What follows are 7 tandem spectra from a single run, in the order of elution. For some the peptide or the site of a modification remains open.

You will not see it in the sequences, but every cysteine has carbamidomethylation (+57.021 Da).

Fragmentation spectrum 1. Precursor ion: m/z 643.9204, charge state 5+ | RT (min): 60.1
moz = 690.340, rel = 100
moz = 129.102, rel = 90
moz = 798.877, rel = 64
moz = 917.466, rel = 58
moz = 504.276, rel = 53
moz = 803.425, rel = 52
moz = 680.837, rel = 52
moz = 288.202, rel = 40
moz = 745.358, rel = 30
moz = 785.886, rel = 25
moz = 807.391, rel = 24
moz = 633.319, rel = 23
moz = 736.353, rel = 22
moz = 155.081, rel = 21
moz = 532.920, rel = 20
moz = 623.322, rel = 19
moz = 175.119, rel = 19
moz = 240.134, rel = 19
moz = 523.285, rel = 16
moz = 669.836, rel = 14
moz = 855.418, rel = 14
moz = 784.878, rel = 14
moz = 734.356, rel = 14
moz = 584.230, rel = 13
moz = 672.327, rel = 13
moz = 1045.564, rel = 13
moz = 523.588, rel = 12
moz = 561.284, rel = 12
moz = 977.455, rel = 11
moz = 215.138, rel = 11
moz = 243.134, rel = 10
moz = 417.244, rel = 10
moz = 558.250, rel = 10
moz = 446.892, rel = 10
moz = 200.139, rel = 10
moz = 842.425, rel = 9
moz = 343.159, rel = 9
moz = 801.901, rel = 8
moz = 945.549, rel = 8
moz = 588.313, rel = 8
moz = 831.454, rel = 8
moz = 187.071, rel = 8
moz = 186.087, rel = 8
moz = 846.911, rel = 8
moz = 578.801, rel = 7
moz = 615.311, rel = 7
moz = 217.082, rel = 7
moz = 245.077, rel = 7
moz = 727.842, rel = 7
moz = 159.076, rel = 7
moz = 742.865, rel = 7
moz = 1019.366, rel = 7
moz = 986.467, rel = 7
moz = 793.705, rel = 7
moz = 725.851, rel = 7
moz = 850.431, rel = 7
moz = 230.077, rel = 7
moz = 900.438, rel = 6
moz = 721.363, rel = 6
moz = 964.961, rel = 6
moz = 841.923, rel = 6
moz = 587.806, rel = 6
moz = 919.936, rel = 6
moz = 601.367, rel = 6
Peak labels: y1+ 175.119, y2+ 288.202, y3+ 417.244, y4+ 504.276, y5+ 633.319, y6+ 690.340, y7+ 803.425, y8+ 917.466, y9+ 1045.564, y9++ 523.285, y10++ 587.806, y11++ 623.322, y12++ 680.837, y13++ 745.358, y14++ 801.901, b12++ 742.865, b13++ 807.391, y5-H2O+ 615.311, y6-H2O+ 672.327, y8-NH3+ 900.438, y10-H2O++ 578.801, y13-H2O++ 736.353, b5-NH3+ 584.230, b11-NH3++ 669.836, b12-NH3++ 734.356, b13-NH3++ 798.877, b14-NH3++ 855.418, b15-NH3++ 919.936, b16-NH3++ 977.455, DA-CO internal 159.076, AN internal 186.087, DA internal 187.071, EL-CO internal 215.138, ES internal 217.082, EL internal 243.134, ED internal 245.077, y10++ M+1 588.313
Assignment: (carb)-KANEDELKRLDEELEDAEKNLGESEIR
Estimated confidence: very strong
Modified residues: carbamylation on the N-terminus | Monoisotopic mass: 3214.5590 Da | Error: +2.1 ppm | Protein: 26S proteasome non-ATPase regulatory subunit 6 (PSMD6, Q15008) | Species: Homo sapiens | Stretches of unproven order: K1-E12

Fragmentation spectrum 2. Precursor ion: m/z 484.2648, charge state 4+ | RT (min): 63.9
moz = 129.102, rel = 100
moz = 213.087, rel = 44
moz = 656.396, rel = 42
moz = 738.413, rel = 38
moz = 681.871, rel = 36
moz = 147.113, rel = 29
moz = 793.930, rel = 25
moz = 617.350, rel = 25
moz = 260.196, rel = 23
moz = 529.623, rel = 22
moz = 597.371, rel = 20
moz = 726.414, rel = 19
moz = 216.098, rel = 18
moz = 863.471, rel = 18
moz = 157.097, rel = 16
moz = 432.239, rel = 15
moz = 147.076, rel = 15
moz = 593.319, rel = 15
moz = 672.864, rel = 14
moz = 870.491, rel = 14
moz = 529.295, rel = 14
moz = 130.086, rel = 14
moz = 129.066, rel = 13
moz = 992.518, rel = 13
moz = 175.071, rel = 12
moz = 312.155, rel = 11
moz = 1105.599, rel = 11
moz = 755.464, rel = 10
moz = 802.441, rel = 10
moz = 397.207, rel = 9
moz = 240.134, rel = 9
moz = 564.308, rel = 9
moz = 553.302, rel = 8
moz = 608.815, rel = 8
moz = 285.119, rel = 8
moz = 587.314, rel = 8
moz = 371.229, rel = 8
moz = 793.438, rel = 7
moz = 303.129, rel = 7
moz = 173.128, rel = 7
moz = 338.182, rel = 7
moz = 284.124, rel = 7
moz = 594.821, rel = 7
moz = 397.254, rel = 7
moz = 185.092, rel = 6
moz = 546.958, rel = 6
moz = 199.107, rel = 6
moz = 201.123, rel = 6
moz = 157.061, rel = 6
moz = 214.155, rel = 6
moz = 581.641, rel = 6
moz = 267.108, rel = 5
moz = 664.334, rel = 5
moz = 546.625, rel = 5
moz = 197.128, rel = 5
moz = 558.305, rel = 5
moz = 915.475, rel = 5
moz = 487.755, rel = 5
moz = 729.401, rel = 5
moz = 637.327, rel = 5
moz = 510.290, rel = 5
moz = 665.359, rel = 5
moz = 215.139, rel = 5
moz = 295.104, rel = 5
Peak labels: y1+ 147.113, y2+ 260.196, y3+ 397.254, y5+ 597.371, y6+ 726.414, y7+ 863.471, y7++ 432.239, y8+ 992.518, y9+ 1105.599, y9++ 553.302, y10++ 617.350, y11++ 681.871, y12++ 738.413, y13++ 802.441, y14+++ 564.308, y15+++ 593.319, b1+ 157.097, y1-NH3+ 130.086, y8-H2O++ 487.755, y11-H2O++ 672.864, y12-H2O++ 729.401, y13-H2O++ 793.438, y13-NH3++ 793.930, a1+ 129.102, SS-CO internal 147.076, SS-H2O internal 157.061, IS-CO internal 173.128, SS internal 175.071, IS internal 201.123, SQ internal 216.098, EH internal 267.108, SSQ-H2O internal 285.119, SSQ internal 303.129, ISH internal 338.182, IEK internal 371.229
Assignment: (carb)-LSSQIEKLEHEISHLK
Estimated confidence: very strong
Modified residues: carbamylation on the N-terminus | Monoisotopic mass: 1933.0269 Da | Error: +1.7 ppm | Protein: Nucleoprotein TPR (TPR, P12270) | Species: Homo sapiens | Stretches of unproven order: I12-S13

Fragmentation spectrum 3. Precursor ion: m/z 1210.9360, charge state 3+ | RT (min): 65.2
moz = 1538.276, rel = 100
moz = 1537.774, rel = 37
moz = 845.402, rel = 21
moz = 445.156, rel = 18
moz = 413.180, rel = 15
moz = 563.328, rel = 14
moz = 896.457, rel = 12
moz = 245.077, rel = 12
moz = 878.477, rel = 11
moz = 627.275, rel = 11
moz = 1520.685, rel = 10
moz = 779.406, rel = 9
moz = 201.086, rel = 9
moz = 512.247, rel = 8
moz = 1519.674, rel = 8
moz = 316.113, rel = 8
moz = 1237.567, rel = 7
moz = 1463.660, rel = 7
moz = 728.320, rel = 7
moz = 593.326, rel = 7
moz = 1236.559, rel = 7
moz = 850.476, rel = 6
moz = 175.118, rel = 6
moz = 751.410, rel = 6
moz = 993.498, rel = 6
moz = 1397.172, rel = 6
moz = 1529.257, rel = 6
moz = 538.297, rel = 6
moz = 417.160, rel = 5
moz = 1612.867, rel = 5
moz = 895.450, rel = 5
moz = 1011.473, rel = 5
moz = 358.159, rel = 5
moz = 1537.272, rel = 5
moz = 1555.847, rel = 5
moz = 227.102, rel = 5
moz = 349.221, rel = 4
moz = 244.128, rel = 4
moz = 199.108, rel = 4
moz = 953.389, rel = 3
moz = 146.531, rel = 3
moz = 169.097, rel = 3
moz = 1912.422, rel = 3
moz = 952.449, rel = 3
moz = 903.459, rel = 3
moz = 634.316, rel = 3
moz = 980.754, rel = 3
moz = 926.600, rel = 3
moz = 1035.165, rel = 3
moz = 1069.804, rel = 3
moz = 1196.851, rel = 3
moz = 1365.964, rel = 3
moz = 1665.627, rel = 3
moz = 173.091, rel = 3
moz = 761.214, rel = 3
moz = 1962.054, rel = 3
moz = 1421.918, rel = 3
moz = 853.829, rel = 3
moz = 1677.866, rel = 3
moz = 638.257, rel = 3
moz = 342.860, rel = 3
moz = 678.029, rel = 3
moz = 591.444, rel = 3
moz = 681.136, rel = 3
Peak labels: y1+ 175.118, y4+ 538.297, y7+ 895.450, y13+ 1519.674, y28++ 1537.272, b2+ 201.086, b3+ 316.113, b4+ 445.156, a2+ 173.091, a4+ 417.160, y13+ M+1 1520.685
Assignment: AQ(deam)DEIPALSVSRPQTGLSFLGPEPEDLEDLYSR
Estimated confidence: strong
Modified residues: deamidation on Q2 | Monoisotopic mass: 3629.7737 Da | Error: +3.4 ppm | Protein: 26S proteasome regulatory subunit 6B (PSMC4, P43686) | Species: Homo sapiens | Stretches of unproven order: A1-Q2, P6-L20, G21-D26, L27-D29, L30-S32

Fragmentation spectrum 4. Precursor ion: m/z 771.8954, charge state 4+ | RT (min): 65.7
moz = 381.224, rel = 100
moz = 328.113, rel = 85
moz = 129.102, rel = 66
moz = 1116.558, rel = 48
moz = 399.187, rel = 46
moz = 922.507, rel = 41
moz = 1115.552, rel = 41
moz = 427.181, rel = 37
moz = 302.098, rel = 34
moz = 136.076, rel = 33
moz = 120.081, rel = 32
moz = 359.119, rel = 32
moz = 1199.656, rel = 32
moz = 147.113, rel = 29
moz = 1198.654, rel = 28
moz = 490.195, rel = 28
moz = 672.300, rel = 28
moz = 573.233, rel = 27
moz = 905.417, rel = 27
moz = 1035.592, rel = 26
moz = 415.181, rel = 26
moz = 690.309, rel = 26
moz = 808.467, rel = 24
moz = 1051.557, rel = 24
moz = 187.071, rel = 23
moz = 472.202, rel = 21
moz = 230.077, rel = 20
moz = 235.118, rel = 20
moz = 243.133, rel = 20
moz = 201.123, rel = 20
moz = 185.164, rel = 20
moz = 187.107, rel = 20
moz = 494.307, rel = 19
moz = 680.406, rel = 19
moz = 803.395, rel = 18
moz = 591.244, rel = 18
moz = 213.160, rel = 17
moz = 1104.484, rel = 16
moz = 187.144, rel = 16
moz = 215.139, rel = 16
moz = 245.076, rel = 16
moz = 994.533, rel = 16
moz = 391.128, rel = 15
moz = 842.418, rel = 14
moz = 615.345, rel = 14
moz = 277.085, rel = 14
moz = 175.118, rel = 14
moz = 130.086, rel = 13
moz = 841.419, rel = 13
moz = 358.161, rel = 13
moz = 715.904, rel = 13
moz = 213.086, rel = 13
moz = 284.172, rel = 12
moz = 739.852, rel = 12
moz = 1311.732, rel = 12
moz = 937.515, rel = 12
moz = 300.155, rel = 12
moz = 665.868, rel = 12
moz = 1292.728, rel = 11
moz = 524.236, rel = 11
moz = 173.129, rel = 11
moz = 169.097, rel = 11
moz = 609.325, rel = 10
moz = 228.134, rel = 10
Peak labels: y1+ 147.113, y2+ 284.172, y3+ 381.224, y4+ 494.307, y6+ 680.406, y8+ 808.467, y9+ 922.507, y10+ 1035.592, y11+ 1198.654, y12+ 1311.732, b2+ 277.085, b3+ 391.128, b4+ 490.195, b5+ 591.244, b6+ 690.309, b7+ 803.395, b10+ 1104.484, y1-H2O+ 129.102, y1-NH3+ 130.086, b2-CH4SO+ 213.086, b5-H2O+ 573.233, b6-H2O+ 672.300, LGE internal 300.155, GED internal 302.098, DEL internal 358.161, NDE internal 359.119, LGED internal 415.181, NDEL internal 472.202, immonium Y 136.076, y11+ M+1 1199.656
Assignment: M(ox)ENVTVLGEDVIVNDELYLNGASVLPHK
Estimated confidence: very strong
Modified residues: oxidation on M1 | Monoisotopic mass: 3083.5485 Da | Error: +1.3 ppm | Protein: Mannose-1-phosphate guanylyltransferase catalytic subunit beta (GMPPB, Q9Y5P6) | Species: Homo sapiens | Stretches of unproven order: M1-E2, G8-D10, V11-E16, G21-A22, S23-V24

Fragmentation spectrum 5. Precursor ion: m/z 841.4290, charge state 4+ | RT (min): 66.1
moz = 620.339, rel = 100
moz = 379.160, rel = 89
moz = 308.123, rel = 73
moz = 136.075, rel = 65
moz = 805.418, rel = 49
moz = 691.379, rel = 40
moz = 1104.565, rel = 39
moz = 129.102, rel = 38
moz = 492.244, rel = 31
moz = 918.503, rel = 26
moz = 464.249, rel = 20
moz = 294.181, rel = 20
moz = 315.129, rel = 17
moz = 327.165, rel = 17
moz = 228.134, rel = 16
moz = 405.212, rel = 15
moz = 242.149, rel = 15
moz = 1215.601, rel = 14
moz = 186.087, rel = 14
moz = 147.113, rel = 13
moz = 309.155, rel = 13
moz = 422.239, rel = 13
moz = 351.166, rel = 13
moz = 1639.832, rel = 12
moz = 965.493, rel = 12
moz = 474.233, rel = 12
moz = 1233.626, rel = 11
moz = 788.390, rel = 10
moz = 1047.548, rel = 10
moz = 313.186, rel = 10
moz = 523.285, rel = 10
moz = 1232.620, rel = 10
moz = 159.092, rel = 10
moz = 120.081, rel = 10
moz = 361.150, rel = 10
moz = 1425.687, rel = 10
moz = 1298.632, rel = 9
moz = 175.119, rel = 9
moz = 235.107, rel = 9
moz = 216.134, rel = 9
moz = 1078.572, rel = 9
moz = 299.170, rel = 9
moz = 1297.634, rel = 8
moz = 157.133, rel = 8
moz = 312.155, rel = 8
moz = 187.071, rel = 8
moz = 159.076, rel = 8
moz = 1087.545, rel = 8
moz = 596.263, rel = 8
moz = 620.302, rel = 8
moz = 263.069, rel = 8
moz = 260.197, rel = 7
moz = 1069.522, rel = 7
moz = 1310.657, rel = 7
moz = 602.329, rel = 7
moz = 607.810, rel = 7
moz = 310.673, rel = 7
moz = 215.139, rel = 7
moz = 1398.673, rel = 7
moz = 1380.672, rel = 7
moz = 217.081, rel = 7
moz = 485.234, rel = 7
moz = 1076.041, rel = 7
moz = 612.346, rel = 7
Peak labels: y1+ 147.113, y2+ 294.181, y3+ 422.239, y4+ 523.285, y5+ 620.339, y5++ 310.673, y6+ 691.379, y7+ 805.418, y8+ 918.503, y9+ 1047.548, y10+ 1104.565, y11+ 1232.620, b3+ 308.123, b4+ 379.160, b5+ 492.244, b6+ 620.302, y1-H2O+ 129.102, y3-NH3+ 405.212, y5-H2O+ 602.329, y7-NH3+ 788.390, y10-NH3+ 1087.545, y11-NH3+ 1215.601, y11-H2O++ 607.810, b4-H2O+ 361.150, b5-H2O+ 474.233, a4+ 351.166, a5+ 464.249, AD-CO internal 159.076, QG internal 186.087, AD internal 187.071, TI internal 215.139, DT internal 217.081, VQ internal 228.134, YA internal 235.107, IQ internal 242.149, IQG internal 299.170, PTQ-H2O internal 309.155, AIQ internal 313.186, QAD internal 315.129, PTQ internal 327.165, immonium F 120.081, immonium Y 136.075, y11+ M+1 1233.626
Assignment: SGYAIQADEEQLRVQLDTIQGELNAPTQFK
Estimated confidence: very strong
Modified residues: none | Monoisotopic mass: 3361.6790 Da | Error: +2.3 ppm | Protein: Nucleoporin p54 (NUP54, Q7Z3B4) | Species: Homo sapiens | Stretches of unproven order: S1-Y3, A7-I19

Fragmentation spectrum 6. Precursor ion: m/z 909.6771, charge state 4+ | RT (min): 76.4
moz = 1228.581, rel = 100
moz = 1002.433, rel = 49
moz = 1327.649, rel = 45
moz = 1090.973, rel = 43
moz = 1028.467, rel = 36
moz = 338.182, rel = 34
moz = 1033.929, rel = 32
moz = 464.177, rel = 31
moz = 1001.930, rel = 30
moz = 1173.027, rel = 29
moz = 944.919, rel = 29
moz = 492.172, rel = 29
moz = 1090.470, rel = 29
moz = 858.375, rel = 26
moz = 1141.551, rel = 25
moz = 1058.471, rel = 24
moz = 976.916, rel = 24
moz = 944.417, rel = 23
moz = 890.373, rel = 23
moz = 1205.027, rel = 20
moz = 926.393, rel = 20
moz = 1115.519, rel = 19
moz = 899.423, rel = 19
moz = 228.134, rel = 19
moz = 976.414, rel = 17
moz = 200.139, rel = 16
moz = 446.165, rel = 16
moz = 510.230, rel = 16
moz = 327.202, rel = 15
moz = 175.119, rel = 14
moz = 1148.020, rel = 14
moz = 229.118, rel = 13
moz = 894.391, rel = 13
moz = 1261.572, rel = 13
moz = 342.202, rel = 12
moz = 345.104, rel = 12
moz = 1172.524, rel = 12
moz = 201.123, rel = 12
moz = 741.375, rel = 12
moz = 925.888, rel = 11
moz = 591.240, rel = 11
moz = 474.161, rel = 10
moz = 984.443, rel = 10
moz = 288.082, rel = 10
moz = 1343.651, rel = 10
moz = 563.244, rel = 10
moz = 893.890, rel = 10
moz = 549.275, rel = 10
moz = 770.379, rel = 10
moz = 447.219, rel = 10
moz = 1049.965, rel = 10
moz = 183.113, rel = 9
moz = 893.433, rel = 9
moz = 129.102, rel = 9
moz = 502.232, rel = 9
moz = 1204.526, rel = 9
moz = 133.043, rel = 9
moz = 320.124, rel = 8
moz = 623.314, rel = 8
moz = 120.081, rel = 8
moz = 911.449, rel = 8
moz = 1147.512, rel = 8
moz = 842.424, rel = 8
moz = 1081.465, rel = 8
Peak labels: y1+ 175.119, y14++ 890.373, y15++ 925.888, y16++ 976.414, y17++ 1033.929, y18++ 1090.470, y20++ 1204.526, b2+ 228.134, b3+ 327.202, b7+ 741.375, b8+ 842.424, b12+ 1343.651, y4-CH4SO+ 549.275, y14-CH4SO++ 858.375, y15-CH4SO++ 893.890, y16-CH4SO++ 944.417, y17-CH4SO++ 1001.930, y18-CH4SO++ 1058.471, y18-H2O++ 1081.465, y20-CH4SO++ 1172.524, b9-H2O+ 984.443, a2+ 200.139, LLD internal 342.202, CLLD internal 502.232, immonium C(cam) 133.043, y15-CH4SO++ M+1 894.391, y15++ M+1 926.393, y16-CH4SO++ M+1 944.919, y16++ M+1 976.916, y17-CH4SO++ M+1 1002.433, y18++ M+1 1090.973, y20-CH4SO++ M+1 1173.027, y20++ M+1 1205.027
Assignment: QVVIDGETCLLDILDTAGQEEYSAMRDQYM(ox)R
Estimated confidence: weak
Competing matches: QVVIDGETCLLDILDTAGQEEYSAM(ox)RDQYMR (weak)
Too few site-determining ions to place the modification firmly.

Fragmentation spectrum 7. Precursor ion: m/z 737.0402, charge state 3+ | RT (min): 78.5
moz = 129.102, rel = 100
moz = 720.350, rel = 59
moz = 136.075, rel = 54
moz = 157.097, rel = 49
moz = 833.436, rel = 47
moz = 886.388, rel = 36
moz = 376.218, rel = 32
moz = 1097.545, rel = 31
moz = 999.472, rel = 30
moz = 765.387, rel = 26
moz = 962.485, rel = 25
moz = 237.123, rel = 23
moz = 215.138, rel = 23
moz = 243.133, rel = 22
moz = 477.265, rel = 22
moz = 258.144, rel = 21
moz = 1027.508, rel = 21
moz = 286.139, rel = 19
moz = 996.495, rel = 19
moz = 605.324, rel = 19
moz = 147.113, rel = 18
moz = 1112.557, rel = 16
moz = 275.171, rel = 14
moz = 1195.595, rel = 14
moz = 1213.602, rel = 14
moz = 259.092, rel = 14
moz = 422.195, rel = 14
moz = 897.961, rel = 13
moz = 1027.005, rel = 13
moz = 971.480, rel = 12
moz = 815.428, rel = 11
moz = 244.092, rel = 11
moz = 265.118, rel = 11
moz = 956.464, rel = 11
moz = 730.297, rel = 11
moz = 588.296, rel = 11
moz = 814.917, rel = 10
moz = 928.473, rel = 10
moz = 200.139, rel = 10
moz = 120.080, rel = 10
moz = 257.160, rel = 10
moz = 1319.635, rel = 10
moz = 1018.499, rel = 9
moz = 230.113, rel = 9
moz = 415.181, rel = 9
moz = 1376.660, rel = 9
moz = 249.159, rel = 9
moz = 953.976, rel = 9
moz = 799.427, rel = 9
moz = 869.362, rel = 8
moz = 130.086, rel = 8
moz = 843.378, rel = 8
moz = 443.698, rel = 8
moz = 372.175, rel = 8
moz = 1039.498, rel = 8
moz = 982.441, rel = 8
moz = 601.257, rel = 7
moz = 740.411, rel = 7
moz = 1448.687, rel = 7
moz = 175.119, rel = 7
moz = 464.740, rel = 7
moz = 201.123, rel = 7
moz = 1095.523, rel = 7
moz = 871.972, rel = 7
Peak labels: y1+ 147.113, y2+ 275.171, y3+ 376.218, y4+ 477.265, y5+ 605.324, y6+ 720.350, y7+ 833.436, y8+ 996.495, y9+ 1097.545, y12++ 740.411, y15++ 897.961, y16++ 962.485, y17++ 1027.005, b1+ 157.097, b2+ 286.139, b3+ 415.181, b7+ 886.388, b7++ 443.698, b8+ 999.472, b9+ 1112.557, b10+ 1213.602, b11+ 1376.660, y1-NH3+ 130.086, y2-H2O+ 257.160, y5-NH3+ 588.296, y7-H2O+ 815.428, y16-NH3++ 953.976, y17-NH3++ 1018.499, b7-NH3+ 869.362, b8-NH3+ 982.441, b9-NH3+ 1095.523, b10-H2O+ 1195.595, a1+ 129.102, a2+ 258.144, a8+ 971.480, IT internal 215.138, QT internal 230.113, TY-CO internal 237.123, DQ internal 244.092, EE internal 259.092, TY internal 265.118, immonium Y 136.075, y17++ M+1 1027.508
Assignment: (carb)-LEEEADRLITYLDQTTQK
Estimated confidence: very strong
Modified residues: carbamylation on the N-terminus | Monoisotopic mass: 2208.0910 Da | Error: +3.5 ppm | Protein: Cullin-4B (CUL4B, Q13620) | Species: Homo sapiens | Stretches of unproven order: E4-D6

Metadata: Source organism: Homo sapiens. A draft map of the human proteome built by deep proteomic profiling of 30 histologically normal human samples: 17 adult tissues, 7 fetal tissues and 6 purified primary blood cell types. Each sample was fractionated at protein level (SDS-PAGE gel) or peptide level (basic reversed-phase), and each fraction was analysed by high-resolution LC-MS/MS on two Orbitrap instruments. Conditions of this sample: clinical group: histologically normal; time: fetal; material: testis; extract: basic reversed-phase peptide fractionation; method: basic reversed-phase fractionation, LTQ Orbitrap Elite; fraction: 08. Enzyme used for proteolysis: trypsin. Precursor fragmentation: HCD.